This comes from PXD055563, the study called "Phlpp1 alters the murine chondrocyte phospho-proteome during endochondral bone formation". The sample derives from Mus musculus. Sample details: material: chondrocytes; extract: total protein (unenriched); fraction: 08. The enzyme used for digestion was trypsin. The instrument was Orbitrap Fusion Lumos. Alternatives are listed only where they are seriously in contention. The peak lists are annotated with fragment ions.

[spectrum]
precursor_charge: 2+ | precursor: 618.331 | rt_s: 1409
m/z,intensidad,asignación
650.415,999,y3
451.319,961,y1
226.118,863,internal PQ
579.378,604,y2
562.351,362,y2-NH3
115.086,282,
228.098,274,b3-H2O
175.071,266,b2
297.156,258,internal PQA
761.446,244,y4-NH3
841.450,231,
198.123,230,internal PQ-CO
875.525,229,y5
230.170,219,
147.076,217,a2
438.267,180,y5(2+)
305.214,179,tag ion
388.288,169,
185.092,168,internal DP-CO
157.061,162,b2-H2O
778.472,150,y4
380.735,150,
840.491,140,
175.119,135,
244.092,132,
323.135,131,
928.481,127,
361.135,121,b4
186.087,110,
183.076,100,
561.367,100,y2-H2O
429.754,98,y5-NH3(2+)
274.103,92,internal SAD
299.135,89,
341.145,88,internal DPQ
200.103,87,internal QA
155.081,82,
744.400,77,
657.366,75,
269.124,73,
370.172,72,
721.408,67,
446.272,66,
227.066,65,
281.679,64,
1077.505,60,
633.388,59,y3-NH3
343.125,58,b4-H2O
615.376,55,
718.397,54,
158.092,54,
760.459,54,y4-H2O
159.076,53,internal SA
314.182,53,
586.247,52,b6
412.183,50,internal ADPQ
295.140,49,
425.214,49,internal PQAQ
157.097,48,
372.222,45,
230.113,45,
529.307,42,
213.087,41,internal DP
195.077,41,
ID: SSADPQAQK[TMTpro]
Confidence: secure, 99%
Other candidates: none in contention
Calculated monoisotopic mass: 1234.6478 Da
Matched intensity: 70%
Protein match: Heat shock 70 kDa protein 14 (Hspa14, Q99M31)
Location: 74-82
Taxon: Mus musculus